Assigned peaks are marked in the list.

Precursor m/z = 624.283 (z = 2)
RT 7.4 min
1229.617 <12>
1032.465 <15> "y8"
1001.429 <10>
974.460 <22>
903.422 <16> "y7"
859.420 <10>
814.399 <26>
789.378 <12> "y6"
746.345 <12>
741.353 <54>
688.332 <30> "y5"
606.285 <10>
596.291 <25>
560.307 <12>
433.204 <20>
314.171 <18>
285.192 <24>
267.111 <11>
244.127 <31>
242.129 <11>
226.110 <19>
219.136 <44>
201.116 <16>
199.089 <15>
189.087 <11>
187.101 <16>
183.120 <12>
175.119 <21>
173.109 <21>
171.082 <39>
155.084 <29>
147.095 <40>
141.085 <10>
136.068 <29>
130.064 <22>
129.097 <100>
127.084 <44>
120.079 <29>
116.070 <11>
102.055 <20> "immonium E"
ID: TNENTPEEWK
Estimated probability: 0.80
Neutral mass: 1246.551 Da

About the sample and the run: The protease here was trypsin.